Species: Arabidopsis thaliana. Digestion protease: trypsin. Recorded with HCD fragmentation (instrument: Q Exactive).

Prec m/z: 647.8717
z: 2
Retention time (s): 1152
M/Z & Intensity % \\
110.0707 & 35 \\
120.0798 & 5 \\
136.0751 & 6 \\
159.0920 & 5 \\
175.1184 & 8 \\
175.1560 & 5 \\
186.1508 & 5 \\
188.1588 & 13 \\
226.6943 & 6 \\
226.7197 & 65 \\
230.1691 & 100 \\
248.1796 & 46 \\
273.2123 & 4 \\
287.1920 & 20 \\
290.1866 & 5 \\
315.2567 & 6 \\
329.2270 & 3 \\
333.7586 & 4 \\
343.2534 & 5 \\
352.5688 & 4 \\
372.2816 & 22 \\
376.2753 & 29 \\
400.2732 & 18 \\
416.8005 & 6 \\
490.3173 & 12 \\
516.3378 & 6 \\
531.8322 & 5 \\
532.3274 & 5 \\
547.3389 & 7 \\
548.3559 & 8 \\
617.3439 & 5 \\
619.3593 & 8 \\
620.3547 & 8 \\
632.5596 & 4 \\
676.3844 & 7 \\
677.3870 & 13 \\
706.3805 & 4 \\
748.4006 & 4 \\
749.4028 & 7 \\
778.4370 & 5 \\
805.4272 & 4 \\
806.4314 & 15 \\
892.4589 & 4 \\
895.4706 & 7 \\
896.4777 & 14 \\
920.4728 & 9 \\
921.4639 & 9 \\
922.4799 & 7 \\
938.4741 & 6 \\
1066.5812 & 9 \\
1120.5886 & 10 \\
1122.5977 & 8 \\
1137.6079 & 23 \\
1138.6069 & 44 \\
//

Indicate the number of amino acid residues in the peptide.
Peptide length = 7 residues.

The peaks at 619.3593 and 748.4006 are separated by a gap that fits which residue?
A difference of 129.0413 is observed; it matches glutamate (E), residue mass 129.0426.

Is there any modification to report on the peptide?
Yes, modified as follows: a TMT 6/10/11-plex tag on the N-terminus and a TMT 6/10/11-plex tag on K7.

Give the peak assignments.
376.2753,y1+ +K(+229.16)
490.3173,y2+ +N
619.3593,y3+ +E
748.4006,y4+ +E
895.4706,y5+ +F
287.1920,b1+ +(+229.16)-G
400.2732,b2+ +I
547.3389,b3+ +F
676.3844,b4+ +E
805.4272,b5+ +E
372.2816,a2+
120.0798,Imm-F
230.1691,tag ion

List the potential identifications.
{"(+229.16)-GIFEENK(+229.16)": "high, 99%"}